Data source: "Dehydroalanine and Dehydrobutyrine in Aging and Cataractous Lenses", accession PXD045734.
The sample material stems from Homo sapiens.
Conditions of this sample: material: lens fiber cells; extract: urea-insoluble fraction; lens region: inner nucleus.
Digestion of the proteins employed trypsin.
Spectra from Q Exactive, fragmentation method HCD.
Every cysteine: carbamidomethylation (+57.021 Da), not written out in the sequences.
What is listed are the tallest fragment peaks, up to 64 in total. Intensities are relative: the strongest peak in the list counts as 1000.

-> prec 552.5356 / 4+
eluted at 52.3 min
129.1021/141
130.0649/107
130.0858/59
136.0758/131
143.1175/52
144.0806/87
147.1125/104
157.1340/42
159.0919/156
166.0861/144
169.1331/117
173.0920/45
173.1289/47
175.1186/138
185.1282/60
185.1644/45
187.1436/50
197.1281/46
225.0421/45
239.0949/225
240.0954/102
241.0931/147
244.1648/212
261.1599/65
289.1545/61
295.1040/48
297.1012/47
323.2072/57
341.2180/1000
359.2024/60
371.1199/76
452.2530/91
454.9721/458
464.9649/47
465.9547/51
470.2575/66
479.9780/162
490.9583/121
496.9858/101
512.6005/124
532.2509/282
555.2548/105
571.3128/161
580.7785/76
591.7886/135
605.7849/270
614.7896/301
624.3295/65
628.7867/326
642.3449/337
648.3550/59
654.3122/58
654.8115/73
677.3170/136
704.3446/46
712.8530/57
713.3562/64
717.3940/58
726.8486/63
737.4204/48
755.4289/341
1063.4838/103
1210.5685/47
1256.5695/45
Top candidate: DKQWHLEGS(fo)FPVLATEPPK
Confidence: 75%
Ions assigned: 341.22 -> y(3), 755.43 -> y(7), 642.34 -> y(6), 628.79 -> b(10)²⁺, 244.16 -> y(2), 571.31 -> y(5), 159.09 -> immonium W, 129.10 -> y(1)-H2O, 677.32 -> b(11)²⁺, 169.13 -> int. PV-CO, 555.25 -> b(9)²⁺, 147.11 -> y(1), 452.25 -> y(4)-H2O, 470.26 -> y(4), 624.33 -> y(6)-H2O, 726.85 -> b(12)²⁺, 185.13 -> int. LA, 130.09 -> y(1)-NH3, 323.21 -> y(3)-H2O, 737.42 -> y(7)-H2O, 197.13 -> int. PV, 173.09 -> int. AT, 1256.57 -> b(10), 157.13 -> int. LA-CO